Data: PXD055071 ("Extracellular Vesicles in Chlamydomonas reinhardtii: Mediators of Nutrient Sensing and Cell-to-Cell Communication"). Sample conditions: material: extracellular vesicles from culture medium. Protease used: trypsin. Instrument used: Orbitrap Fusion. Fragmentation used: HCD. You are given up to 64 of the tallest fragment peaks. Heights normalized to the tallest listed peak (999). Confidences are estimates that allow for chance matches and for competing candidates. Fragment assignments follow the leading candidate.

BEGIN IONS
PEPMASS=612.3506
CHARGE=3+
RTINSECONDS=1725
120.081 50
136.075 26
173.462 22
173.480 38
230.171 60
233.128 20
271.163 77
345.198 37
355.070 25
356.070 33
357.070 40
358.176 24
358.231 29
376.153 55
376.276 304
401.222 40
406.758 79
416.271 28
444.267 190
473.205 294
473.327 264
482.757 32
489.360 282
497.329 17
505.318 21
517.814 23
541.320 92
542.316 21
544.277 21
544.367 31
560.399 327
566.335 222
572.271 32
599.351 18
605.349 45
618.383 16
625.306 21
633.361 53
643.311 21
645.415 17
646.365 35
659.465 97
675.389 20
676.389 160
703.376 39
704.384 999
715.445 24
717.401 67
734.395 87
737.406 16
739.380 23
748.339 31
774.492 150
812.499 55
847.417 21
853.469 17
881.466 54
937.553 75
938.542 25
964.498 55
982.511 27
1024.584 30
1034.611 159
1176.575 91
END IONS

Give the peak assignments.
376.276	y1
489.360	y2
560.399	y3
659.465	y4
774.492	y5
937.553	y6
1034.611	y7
517.814	y7++
566.335	y8++
345.198	b1
444.267	b2
541.320	b3
704.384	b4
1176.575	b8
416.271	a2
676.389	a4
358.176	int(PYP)
376.153	int(PYD)
473.205	int(PPYD)
572.271	int(PPYDV)
643.311	int(PPYDVA)
136.075	imm. Y
230.171	cleaved tag

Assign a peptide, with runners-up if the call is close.
[+229.1629]-DVPYPPYDVAIK[+229.1629], probability 99%

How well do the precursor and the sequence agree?
Calculation gives m/z 612.3500, hence an error of +0.9 ppm.

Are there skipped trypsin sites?
No missed sites.

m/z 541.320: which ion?
The identity of the m/z 541.320 peak is b3: the first 3 residues (DVP), charge 1+.

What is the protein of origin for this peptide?
alpha-mannosidase (CHLRE_10g437950v5, A0A2K3DAA6), residues 81 to 92.